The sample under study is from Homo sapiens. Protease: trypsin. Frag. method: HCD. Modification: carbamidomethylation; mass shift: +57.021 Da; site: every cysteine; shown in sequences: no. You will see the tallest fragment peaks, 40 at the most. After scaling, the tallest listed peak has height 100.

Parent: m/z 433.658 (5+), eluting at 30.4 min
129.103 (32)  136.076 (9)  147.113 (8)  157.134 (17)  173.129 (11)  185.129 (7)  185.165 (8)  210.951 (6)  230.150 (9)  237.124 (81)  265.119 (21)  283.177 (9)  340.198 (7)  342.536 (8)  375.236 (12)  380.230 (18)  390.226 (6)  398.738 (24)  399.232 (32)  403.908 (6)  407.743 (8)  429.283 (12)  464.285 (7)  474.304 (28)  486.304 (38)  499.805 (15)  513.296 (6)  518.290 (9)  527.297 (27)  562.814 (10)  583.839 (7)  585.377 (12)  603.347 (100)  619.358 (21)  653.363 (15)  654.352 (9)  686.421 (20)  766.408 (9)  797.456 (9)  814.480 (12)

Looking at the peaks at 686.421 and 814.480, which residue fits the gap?
gap=128.059; residue=glutamine (Q); residue mass=128.059

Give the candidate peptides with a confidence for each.
TKTWHKGTLIAIQTVGPGKK, 99%

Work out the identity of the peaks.
129.103: y_1-H2O | 147.113: y_1 | 230.150: b_2 | 283.177: int(PGK) | 340.198: int(GPGK) | 398.738: y_8-H2O^2+ | 399.232: y_8-NH3^2+ | 407.743: y_8^2+ | 429.283: y_4 | 464.285: y_9^2+ | 486.304: y_5 | 499.805: y_10^2+ | 518.290: b_9-H2O^2+ | 527.297: b_9^2+ | 583.839: b_10^2+ | 585.377: y_6 | 619.358: b_11^2+ | 686.421: y_7 | 797.456: y_8-NH3 | 814.480: y_8

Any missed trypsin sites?
3, namely after K2, K6 and K19.

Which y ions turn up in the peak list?
y1, y4, y5, y6, y7, y8, y9 and y10.

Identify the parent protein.
Histone-lysine N-methyltransferase SETDB1 (SETDB1, Q15047), residues 210 to 229.